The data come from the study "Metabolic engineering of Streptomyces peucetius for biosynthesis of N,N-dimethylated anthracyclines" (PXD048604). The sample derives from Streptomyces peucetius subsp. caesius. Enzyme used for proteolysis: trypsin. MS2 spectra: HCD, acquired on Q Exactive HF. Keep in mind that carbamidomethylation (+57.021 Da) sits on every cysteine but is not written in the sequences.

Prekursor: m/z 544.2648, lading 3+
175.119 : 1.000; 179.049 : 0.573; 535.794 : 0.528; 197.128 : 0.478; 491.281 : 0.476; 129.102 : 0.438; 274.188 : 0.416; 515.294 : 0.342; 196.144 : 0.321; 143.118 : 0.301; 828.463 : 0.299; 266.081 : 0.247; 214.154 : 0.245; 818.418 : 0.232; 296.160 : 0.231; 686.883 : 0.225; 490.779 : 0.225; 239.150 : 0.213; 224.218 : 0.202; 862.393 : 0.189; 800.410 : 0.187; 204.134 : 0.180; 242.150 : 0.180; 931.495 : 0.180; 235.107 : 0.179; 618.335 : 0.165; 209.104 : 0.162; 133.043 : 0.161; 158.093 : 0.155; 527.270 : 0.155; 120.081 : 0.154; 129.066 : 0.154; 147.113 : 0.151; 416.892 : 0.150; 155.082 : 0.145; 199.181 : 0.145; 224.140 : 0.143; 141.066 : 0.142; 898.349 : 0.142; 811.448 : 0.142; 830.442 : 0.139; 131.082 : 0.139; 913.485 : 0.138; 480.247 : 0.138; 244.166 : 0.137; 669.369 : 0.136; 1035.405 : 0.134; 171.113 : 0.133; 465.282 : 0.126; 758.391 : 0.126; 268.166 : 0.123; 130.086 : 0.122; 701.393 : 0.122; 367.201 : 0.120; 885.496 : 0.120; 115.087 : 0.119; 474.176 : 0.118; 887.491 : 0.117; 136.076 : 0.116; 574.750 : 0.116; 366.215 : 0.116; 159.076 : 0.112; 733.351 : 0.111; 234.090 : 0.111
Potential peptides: {"QLAAVLHDTHAHASC": 0.99}
Theoretical neutral mass: 1629.7682 Da
Intensity explained: 21%
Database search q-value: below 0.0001
Fragment assignments:
imm(C(cam))	133.04
y1	179.05
a2	214.15
b2-H2O	224.14
b2	242.15
y2	266.08
b3-NH3	296.16
b4-H2O	366.22
b4-NH3	367.20
b5-H2O	465.28
y4	474.18
y10++	574.75
y8	898.35
b9-H2O	931.50
y9	1035.41